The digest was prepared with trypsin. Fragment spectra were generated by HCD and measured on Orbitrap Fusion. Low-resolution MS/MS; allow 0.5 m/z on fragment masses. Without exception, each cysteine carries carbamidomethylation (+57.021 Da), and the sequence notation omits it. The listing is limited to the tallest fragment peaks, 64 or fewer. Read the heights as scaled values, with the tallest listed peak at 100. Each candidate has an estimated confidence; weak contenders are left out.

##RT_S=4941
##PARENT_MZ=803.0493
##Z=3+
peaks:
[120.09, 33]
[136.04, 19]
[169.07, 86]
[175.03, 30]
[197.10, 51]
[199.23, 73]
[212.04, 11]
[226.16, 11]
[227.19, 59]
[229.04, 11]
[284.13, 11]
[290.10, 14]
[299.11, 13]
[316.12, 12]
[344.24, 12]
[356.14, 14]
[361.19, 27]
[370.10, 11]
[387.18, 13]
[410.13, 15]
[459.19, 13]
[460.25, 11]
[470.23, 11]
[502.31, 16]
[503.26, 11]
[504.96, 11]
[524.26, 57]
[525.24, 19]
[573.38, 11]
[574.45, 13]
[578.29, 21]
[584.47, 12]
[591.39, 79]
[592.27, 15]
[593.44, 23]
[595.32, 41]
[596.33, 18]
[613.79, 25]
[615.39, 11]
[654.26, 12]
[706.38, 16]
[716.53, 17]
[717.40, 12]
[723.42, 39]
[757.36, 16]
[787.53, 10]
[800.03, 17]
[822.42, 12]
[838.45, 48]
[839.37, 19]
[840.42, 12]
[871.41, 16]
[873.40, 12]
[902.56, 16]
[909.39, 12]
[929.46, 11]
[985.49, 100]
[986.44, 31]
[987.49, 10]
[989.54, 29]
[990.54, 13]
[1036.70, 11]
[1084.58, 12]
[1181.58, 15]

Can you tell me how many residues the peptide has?
The peptide has 22 residues.

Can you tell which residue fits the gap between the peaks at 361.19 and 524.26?
Subtraction gives 163.07, which matches the residue mass of tyrosine (Y) (163.06).

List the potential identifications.
LLEGGPSWSNNAPVFDQAYADR - firm, 99%

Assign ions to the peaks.
imm(F) at 120.09, imm(Y) at 136.04, y1 at 175.03, a2 at 199.23, b2 at 227.19, y2 at 290.10, b3 at 356.14, y3 at 361.19, b5 at 470.23, y4 at 524.26, y4+i at 525.24, b11^2 or y5-NH3 at 578.29, y10^2 at 591.39, y5 at 595.32, y5+i at 596.33, b12^2 at 613.79, y6-NH3 at 706.38, y6 at 723.42, b8-H2O at 822.42, y7 at 838.45, y7+i at 839.37, b9-H2O at 909.39, y8 at 985.49, y8+i at 986.44, y9 at 1084.58, y10 at 1181.58

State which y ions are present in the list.
y1, y2, y3, y4, y5, y6, y7, y8, y9 and y10.

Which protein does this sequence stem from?
PRC-barrel domain-containing protein (N4G62_16265, A0ABU5LUI0, Sphingomonas sanguinis), residues 87 to 108 (shared; other genes: 1).

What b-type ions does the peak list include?
b2, b3, b5 and b12.